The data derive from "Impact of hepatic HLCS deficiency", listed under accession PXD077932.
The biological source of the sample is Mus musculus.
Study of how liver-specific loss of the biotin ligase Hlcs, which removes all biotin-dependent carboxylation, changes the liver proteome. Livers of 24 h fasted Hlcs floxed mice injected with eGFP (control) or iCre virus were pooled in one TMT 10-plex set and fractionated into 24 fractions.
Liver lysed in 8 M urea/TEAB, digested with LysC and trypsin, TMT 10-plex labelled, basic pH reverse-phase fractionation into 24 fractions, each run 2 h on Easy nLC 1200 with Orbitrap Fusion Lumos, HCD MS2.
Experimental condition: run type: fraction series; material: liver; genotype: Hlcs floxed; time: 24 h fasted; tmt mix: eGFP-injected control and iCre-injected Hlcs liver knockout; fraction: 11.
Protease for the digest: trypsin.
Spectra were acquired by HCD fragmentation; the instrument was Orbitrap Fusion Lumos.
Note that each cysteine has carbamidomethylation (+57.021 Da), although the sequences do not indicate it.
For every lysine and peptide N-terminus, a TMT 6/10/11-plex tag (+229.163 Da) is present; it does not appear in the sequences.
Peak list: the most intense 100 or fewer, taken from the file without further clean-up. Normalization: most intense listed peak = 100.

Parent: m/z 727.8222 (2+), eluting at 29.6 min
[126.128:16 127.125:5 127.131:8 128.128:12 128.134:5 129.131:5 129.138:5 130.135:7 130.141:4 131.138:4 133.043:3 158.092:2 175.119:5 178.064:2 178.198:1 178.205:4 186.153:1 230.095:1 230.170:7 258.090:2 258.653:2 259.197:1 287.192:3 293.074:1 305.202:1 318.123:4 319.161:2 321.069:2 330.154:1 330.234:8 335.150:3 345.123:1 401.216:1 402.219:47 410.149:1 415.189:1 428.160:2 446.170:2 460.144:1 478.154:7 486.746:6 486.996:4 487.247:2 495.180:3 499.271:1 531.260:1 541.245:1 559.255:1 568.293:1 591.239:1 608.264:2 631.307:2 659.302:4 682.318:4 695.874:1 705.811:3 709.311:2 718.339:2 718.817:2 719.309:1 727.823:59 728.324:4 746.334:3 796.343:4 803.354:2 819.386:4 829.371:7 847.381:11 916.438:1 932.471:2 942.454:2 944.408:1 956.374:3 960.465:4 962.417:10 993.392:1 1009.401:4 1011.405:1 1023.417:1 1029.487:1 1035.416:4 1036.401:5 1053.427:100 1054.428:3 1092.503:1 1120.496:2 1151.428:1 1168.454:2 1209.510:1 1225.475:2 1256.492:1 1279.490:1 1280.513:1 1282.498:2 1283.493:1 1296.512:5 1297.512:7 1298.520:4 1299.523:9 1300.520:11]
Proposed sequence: GDPCSTICCR
Confidence: very strong, 99%
Other candidates: nothing close
Mods: only the fixed ones
Elemental formula: C53[13C]4H96N17[15N]O20S3
Theoretical neutral mass: 1453.6315 Da
Intensity explained: 78%
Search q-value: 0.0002
Protein's organism: Mus musculus
Observed mass: 1453.630 Da
Residues the ladder does not order: none
Peaks accounted for: y1 at 175.12, y2 at 335.15, y3 at 495.18, y4 at 608.26, y5 at 709.31, y6 at 796.34, y7 at 956.37, y8 at 1053.43, y9 at 1168.45, b1 at 287.19, b2 at 402.22, b3 at 499.27, b4 at 659.30, b5 at 746.33, b6 at 847.38, b7 at 960.47, b8 at 1120.50, y1-NH3 at 158.09, y2-NH3 at 318.12, y3-NH3 at 478.15, y4-NH3 at 591.24, y8-H2O at 1035.42, y8-NH3 at 1036.40, y9-NH3 at 1151.43, b6-H2O at 829.37, b7-H2O at 942.45, a1 at 259.20, a4 at 631.31, a5 at 718.34, a6 at 819.39, a7 at 932.47, a8 at 1092.50, prec-H2O++ at 718.82, prec-NH3++ at 719.31, prec++ at 727.82, internal PC-CO at 230.10, internal PC at 258.09, internal CC-CO at 293.07, internal CC at 321.07, internal PCS at 345.12, internal PCST at 446.17, internal PCSTI at 559.26, immonium C(cam) at 133.04, cleaved tag at 230.17, reporter at 126.13, reporter at 127.13, reporter at 127.13, reporter at 128.13, reporter at 128.13, reporter at 129.13, reporter at 129.14, reporter at 130.14, reporter at 130.14, reporter at 131.14, prec++ 13C at 728.32, y8 13C at 1054.43